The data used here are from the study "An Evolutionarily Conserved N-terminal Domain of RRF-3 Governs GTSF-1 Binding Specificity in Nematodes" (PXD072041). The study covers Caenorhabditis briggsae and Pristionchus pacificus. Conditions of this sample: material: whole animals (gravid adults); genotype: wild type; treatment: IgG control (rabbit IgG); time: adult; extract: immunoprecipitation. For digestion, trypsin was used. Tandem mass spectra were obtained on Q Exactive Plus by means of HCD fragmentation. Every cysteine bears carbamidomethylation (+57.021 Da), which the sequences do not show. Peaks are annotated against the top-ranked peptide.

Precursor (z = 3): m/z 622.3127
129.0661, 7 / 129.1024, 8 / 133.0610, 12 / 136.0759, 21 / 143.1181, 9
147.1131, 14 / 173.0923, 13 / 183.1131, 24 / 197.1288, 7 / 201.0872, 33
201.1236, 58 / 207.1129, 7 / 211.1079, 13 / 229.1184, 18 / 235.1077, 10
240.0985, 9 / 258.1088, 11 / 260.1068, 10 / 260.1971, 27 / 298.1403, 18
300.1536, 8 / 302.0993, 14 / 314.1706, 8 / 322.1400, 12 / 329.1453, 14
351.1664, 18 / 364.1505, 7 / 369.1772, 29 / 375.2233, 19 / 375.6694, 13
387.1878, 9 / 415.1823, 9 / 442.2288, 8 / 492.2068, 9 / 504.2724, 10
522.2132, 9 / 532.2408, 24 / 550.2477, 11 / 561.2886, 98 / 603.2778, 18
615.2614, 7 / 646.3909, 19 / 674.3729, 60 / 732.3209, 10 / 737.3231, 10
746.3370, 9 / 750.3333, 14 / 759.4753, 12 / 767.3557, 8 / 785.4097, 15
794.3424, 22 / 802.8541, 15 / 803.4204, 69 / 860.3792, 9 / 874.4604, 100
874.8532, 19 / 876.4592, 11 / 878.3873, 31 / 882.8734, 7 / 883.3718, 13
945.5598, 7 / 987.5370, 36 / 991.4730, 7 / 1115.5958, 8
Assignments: 147.1131: y1+ +K, 260.1971: y2+ +L, 375.2233: y3+ +D, 504.2724: y4+ +E, 561.2886: y5+ +G, 674.3729: y6+ +L, 803.4204: y7+ +E, 874.4604: y8+ +A, 987.5370: y9+ +L, 1115.5958: y10+ +Q, 229.1184: b2+ +EV, 387.1878: b4+ +SA, 550.2477: b5+ +Y, 750.3333: b7+ +AE, 878.3873: b8+ +Q, 991.4730: b9+ +L, 129.1024: y1-H2O+, 785.4097: y7-H2O+, 211.1079: b2-H2O+, 298.1403: b3-H2O+, 369.1772: b4-H2O+, 532.2408: b5-H2O+, 603.2778: b6-H2O+, 732.3209: b7-H2O+, 860.3792: b8-H2O+, 201.1236: a2+, 173.0923: int AE-CO, 201.0872: int AE, 207.1129: int AY-CO, 235.1077: int AY, 240.0985: int EQ-H2O, 258.1088: int EQ, 300.1536: int ELG, 302.0993: int GED, 314.1706: int LAE, 322.1400: int SAY, 329.1453: int AEQ, 364.1505: int YAE, 415.1823: int LGED, 442.2288: int AEQL, 492.2068: int YAEQ, 136.0759: immonium Y
Candidate peptides:
#1 EVSAYAEQLAELGEDLK: 0.99
Mods: none
Precursor error: +3.3 ppm
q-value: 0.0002
From protein: Uncharacterized protein (WBGene00104946, A0A8R1YFW3)
Location: 2393-2409
Protein's organism: Pristionchus pacificus
Measured neutral mass: 1863.916 Da